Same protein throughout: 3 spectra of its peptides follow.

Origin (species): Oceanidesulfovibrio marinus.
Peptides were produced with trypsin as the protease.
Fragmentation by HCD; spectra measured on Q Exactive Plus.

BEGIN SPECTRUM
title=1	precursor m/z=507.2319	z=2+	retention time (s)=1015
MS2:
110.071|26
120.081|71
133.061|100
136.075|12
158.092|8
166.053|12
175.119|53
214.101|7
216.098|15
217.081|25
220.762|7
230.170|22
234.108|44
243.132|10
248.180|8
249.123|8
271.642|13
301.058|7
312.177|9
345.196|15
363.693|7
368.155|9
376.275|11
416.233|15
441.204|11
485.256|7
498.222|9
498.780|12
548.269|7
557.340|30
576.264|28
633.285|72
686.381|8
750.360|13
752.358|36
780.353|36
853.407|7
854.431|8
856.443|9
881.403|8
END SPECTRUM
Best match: [TMT6plex]-DAC[Carbamidomethyl]GFTN
Certainty: firm, 99%
Peak labels: 120.081 (Imm-F); 133.061 (y1); 216.098 (y2-H2O); 217.081 (y2-NH3); 230.170 (intact tag); 234.108 (y2); 249.123 (internal FT); 345.196 (b1); 416.233 (b2); 498.222 (precursor-H2O^2); 548.269 (a3); 576.264 (b3); 633.285 (b4); 752.358 (a5); 780.353 (b5); 853.407 (a6); 881.403 (b6)

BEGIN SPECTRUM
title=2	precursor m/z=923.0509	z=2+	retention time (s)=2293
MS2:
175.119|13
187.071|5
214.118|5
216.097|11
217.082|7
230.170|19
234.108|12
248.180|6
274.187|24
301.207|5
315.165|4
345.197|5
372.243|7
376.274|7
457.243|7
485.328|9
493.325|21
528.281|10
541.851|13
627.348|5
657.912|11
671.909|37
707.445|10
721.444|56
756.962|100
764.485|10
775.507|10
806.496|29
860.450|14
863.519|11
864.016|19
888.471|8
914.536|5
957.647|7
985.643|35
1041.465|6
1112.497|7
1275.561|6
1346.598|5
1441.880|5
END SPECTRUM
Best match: [TMT6plex]-STK[TMT6plex]PLPPYVAVNT
Certainty: firm, 99%
Peak labels: 214.118 (internal VN); 216.097 (y2-H2O); 217.082 (y2-NH3); 230.170 (intact tag); 234.108 (y2); 315.165 (y3-H2O); 457.243 (internal PPYV); 528.281 (internal PPYVA); 541.851 (b6^2); 627.348 (internal PPYVAV); 671.909 (b8^2); 721.444 (b9^2); 756.962 (b10^2); 775.507 (b3); 806.496 (b11^2); 860.450 (y8); 863.519 (b12^2); 864.016 (b12^2 iso1); 914.536 (precursor-NH3^2); 957.647 (a5); 985.643 (b5); 1441.880 (b9)

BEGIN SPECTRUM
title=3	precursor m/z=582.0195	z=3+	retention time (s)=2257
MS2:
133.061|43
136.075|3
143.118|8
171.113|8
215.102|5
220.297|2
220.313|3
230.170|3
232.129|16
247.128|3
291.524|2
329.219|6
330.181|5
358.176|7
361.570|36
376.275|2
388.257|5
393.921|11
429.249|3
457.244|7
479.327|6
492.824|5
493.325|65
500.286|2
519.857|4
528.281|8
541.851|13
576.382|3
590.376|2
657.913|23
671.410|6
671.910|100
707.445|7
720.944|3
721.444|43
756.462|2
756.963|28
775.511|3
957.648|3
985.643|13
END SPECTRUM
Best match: [TMT6plex]-STK[TMT6plex]PLPPYVAVN
Certainty: firm, 99%
Peak labels: 133.061 (y1); 136.075 (Imm-Y); 143.118 (internal VA-CO); 171.113 (internal VA); 215.102 (y2-NH3); 230.170 (intact tag); 232.129 (y2); 358.176 (internal PPY); 388.257 (b3^2); 457.244 (internal PPYV); 493.325 (b5^2); 528.281 (internal PPYVA); 541.851 (b6^2); 590.376 (b7^2); 671.910 (b8^2); 721.444 (b9^2); 756.963 (b10^2); 775.511 (b3); 957.648 (a5); 985.643 (b5)

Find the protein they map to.
Iron-containing alcohol dehydrogenase (DQK91_21595, A0A6P1Z9T4).

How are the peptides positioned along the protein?
STKPLPPYVAVN (130-141), STKPLPPYVAVNT (130-142), DACGFTN (370-376).

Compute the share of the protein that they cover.
Out of 393 residues, 20; that is 5%.